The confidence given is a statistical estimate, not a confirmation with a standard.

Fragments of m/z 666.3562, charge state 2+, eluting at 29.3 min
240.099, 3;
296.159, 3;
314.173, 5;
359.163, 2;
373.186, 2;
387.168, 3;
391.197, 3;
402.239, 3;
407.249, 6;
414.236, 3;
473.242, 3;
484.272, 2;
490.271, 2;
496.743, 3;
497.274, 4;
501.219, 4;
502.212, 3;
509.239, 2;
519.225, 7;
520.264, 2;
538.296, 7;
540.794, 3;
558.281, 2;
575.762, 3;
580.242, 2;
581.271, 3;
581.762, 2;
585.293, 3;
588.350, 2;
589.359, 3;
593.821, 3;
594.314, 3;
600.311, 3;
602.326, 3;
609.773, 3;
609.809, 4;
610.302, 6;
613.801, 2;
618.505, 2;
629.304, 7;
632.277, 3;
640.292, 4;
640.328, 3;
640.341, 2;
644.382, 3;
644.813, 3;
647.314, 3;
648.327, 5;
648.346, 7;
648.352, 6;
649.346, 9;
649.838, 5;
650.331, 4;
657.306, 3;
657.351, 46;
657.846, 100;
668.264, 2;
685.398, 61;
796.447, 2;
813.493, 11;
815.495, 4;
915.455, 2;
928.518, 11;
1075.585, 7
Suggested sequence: QQFDKPSVLNR (0.99)
Modified residues: none
Elemental formula: C58H94N18O18
Share of listed intensity explained: 66%
Bond coverage: 7 of 10
Organism: Phocaeicola dorei
Precursor neutral mass: 1330.698 Da
Order not fixed by the main ion series: S7-V8, L9-R11
Fragment assignments:
- parent-NH3^2, 657.85
- y6, 685.40
- parent-H2O^2, 657.35
- y7, 813.49
- y8, 928.52
- b5-H2O, 629.30
- y9, 1075.59
- b4, 519.23
- y9^2, 538.30
- y7^2, 407.25
- y10-NH3^2, 593.82
- b5, 647.31
- y10^2, 602.33
- b3-NH3, 387.17
- internal-FDK, 391.20
- b2-NH3, 240.10
- y3, 402.24
- internal-SVLN, 414.24
- y5, 588.35

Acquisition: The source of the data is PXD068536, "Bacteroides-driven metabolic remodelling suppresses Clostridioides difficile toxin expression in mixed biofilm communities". Source species: Phocaeicola dorei CL02T00C15. The study asks how Bacteroides species change Clostridioides difficile toxin expression in mixed biofilms. Proteomics compares Phocaeicola (Bacteroides) dorei biofilms grown alone with biofilms co-cultured with C. difficile, three biological replicates each. Sample conditions: strain: CL02T00C15; medium: SAB+ broth. Protein digestion was performed with trypsin. Spectrometer: timsTOF Pro.